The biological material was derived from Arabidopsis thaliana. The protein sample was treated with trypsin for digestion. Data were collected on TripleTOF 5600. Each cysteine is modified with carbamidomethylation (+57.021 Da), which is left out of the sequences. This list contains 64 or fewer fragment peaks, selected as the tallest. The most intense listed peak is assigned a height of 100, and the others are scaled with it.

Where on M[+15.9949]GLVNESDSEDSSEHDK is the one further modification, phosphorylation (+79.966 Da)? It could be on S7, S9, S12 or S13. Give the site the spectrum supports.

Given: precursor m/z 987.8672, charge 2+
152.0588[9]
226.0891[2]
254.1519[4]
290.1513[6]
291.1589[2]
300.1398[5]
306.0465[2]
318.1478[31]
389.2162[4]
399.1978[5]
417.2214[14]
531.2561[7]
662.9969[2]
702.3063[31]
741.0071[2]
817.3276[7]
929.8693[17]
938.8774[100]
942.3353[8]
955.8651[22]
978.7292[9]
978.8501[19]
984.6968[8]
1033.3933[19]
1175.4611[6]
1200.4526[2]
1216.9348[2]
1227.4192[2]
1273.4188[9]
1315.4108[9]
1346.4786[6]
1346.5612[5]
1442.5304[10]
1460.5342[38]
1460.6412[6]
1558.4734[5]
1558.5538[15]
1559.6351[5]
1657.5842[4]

The modified site is S7, giving M[+15.9949]GLVNES[+79.9663]DSEDSSEHDK. Localization to S7 is in line with b8 at 942.3353 and y9 at 1033.3933; localization to S9 is not. For y6 at 702.3063, y9 at 1033.3933 and b11 at 1273.4188, S7 gives a match and placement on S12 gives none. It is S7, and not S13, that fits y6 at 702.3063, y9 at 1033.3933 and b11 at 1273.4188.

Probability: 0.95
Marked peaks: y3 at 399.20, y6 at 702.31, y7 at 817.33, y9 at 1033.39, y11 at 1315.41, y14 at 1657.58, b3 at 318.15, b4 at 417.22, b5 at 531.26, b8 at 942.34, b11 at 1273.42, y12-H3PO4 at 1346.48, y13-H3PO4 at 1460.53, y14-H3PO4 at 1559.64, b3-CH4SO at 254.15, b3-H2O at 300.14, b11-H3PO4 at 1175.46, b14-H2O at 1558.55, a3 at 290.15, precursor-H3PO4^2+ at 938.88, precursor-CH4SO^2+ at 955.87, precursor-H2O^2+ at 978.85